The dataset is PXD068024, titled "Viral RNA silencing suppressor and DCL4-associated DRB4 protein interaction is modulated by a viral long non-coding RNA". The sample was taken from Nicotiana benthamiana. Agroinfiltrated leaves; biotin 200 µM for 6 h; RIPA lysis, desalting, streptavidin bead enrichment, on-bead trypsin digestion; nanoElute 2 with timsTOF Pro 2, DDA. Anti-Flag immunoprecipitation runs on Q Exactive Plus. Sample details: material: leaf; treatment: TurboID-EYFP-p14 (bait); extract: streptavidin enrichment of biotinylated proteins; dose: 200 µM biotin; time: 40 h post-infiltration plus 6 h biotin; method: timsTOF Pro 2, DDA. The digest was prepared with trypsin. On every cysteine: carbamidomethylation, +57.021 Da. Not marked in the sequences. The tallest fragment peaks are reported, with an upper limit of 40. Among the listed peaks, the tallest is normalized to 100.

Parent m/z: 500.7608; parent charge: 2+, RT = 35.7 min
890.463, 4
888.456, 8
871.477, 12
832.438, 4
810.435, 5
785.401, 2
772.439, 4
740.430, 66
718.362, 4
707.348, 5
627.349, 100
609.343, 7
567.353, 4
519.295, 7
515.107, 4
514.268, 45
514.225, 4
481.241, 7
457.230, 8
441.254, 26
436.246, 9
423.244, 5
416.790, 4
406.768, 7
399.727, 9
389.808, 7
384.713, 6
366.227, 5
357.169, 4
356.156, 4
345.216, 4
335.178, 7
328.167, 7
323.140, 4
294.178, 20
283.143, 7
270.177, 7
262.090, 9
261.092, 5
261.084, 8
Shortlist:
1) EMLLGYFK, probability 99%
PTMs: none
Chemical formula: C48H73N9O12S
Monoisotopic mass: 999.5099 Da
Precursor mass error: -2.9 ppm
Share of listed intensity explained: 56%
Protein: Probable glutathione S-transferase (LOC104226045, A0A1U7WPP9)
Location: 204-211
Observed mass: 999.507 Da
Assigned peaks:
627.35,y5
740.43,y6
514.27,y4
294.18,y2
871.48,y7
436.25,y7^2
707.35,b6
261.09,b2